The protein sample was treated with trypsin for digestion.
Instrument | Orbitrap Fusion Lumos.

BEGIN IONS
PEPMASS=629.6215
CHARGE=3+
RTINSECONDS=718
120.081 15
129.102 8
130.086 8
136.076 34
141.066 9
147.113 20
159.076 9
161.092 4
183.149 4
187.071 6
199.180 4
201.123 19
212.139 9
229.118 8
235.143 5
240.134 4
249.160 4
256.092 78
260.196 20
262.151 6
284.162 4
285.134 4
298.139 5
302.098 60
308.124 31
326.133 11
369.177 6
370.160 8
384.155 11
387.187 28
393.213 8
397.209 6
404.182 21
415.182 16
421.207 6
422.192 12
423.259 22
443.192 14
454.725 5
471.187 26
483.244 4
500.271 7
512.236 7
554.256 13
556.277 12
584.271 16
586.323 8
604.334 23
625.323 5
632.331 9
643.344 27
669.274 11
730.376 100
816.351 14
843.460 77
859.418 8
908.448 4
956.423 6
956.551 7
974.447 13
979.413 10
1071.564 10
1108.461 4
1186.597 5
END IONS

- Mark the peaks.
  136.076 [imm(Y)], 604.334 [a5], 404.182 [b3-H2O], 120.081 [imm(F)], 816.351 [y6], 554.256 [y4], 422.192 [b3], 979.413 [y7], 632.331 [b5], 262.151 [y2], 454.725 [b7^2], 1108.461 [y8], 908.448 [b7], 285.134 [b2]

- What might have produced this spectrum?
  - HFHPLFEYFDYESR (confidence 0.99)

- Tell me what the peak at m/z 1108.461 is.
  m/z 1108.461 is labelled y8, which refers to the last 8 residues (EYFDYESR), charge 1+.

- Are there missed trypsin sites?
  Zero missed sites.

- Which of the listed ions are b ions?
  b2, b3, b5 and b7.

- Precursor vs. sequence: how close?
  Against the calculated m/z of 629.6214, the error is +0.2 ppm.